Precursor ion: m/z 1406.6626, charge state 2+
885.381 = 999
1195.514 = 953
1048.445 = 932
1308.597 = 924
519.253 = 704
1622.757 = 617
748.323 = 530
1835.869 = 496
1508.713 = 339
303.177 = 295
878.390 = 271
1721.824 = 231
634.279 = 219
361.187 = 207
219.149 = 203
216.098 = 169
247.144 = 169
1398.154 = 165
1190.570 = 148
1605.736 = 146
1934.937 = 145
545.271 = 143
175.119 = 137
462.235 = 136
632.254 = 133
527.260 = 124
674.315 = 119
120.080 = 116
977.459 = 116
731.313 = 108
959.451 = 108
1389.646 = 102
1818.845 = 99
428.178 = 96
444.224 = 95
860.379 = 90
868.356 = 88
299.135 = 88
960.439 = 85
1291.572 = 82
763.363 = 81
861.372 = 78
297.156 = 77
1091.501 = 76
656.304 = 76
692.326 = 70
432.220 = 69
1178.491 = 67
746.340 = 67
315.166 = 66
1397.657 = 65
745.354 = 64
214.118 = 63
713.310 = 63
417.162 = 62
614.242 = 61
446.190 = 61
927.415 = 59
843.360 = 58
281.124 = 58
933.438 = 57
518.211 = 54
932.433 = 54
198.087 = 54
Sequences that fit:
* FVNTTEADVNVNTVLFYHNDSEQR (0.99)
Molecular formula: C122H182N34O43
Calculated monoisotopic mass: 2811.3100 Da
Share of listed intensity explained: 91%
Backbone bonds with an ion: 20 of 23
Residues whose order the peaks leave open: F1-V2, T5-E6, T13-V14
Peak identities: 120.080 imm F, 175.119 y(1), 198.087 int. NT-H2O, 214.118 int. VN, 216.098 int. NT, 219.149 a(2), 247.144 b(2), 297.156 int. VNT-H2O, 303.177 y(2), 315.166 int. VNT, 361.187 b(3), 417.162 int. TEAD, 432.220 y(3), 444.224 b(4)-H2O, 446.190 int. NTTE, 462.235 b(4), 519.253 y(4), 545.271 b(5)-H2O, 634.279 y(5), 674.315 b(6)-H2O, 692.326 b(6), 745.354 b(7)-H2O, 746.340 b(7)-NH3, 748.323 y(6), 763.363 b(7), 860.379 b(8)-H2O, 868.356 y(7)-NH3, 878.390 b(8), 885.381 y(7), 959.451 b(9)-H2O, 960.439 b(9)-NH3, 977.459 b(9), 1048.445 y(8), 1091.501 b(10), 1178.491 y(9)-NH3, 1190.570 b(11), 1195.514 y(9), 1291.572 y(10)-NH3, 1308.597 y(10), 1389.646 y(11)-H2O, 1397.657 p-H2O^2, 1398.154 p-NH3^2, 1508.713 y(12), 1605.736 y(13)-NH3, 1622.757 y(13), 1721.824 y(14), 1818.845 y(15)-NH3, 1835.869 y(15), 1934.937 y(16)

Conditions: The sample originates from Prevotella intermedia ATCC 25611 = DSM 20706. Sample conditions: strain: ATCC 25611. Proteolysis was carried out with trypsin. Instrument for these spectra: Orbitrap Fusion Lumos.